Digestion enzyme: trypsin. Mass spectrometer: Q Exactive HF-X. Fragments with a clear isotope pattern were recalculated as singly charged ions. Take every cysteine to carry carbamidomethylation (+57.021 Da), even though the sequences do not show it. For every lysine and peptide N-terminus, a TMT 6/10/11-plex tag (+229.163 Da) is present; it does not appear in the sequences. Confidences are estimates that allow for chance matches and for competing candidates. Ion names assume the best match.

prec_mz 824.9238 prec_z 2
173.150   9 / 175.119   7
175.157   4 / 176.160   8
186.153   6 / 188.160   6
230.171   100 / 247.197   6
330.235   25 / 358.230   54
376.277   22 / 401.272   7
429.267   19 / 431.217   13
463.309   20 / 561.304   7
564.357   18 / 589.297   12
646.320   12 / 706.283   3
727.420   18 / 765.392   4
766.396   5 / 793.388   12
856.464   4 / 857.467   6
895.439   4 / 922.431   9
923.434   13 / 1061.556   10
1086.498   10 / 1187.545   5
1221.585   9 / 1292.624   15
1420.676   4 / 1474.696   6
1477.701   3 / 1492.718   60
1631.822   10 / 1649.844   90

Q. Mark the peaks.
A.
376.277 y1 +K
463.309 y2 +S
564.357 y3 +T
727.420 y4 +Y
856.464 y5 +E
358.230 b1 +Q
429.267 b2 +A
589.297 b3 +C
646.320 b4 +G
793.388 b5 +F
922.431 b6 +E
330.235 a1
401.272 a2
561.304 a3
765.392 a5
230.171 intact tag

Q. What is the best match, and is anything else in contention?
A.
- QACGFEYTSK - confident

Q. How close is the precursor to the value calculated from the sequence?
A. The m/z calculates to 824.9239, so the error is -0.1 ppm.